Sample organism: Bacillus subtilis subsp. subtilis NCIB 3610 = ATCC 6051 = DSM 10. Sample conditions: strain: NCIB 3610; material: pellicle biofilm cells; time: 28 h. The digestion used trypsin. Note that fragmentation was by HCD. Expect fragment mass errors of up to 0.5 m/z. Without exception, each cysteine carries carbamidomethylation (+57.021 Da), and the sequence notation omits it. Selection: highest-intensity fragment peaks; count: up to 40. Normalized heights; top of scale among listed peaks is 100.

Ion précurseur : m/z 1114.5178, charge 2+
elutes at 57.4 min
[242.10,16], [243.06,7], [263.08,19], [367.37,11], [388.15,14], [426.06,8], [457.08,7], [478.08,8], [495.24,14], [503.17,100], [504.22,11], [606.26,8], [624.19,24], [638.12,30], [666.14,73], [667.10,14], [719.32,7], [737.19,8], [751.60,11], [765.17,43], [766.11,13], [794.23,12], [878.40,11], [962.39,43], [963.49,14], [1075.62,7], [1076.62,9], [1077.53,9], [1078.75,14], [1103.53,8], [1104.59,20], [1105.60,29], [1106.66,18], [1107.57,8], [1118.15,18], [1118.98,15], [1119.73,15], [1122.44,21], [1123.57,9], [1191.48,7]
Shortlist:
#1 [Gln->pyro-Glu]-QEFDYVIIDCPAGIEQGYK, 0.99
Modifications: cyclisation to pyroglutamate on the N-terminus | Theoretical neutral mass: 2227.0143 Da | Share of listed intensity explained: 68%
Annotated peaks:
  367.37 y3
  388.15 b3
  478.08 y4-NH3
  495.24 y4
  503.17 b4
  504.22 b4 isotope
  606.26 y5-H2O
  624.19 y5
  638.12 a5
  666.14 b5
  667.10 b5 isotope
  719.32 y6-H2O
  737.19 y6 or a6
  765.17 b6
  766.11 b6 isotope
  794.23 y7
  878.40 b7
  962.39 y9
  1105.60 precursor-H2O++
  1122.44 y10
  1123.57 y10 isotope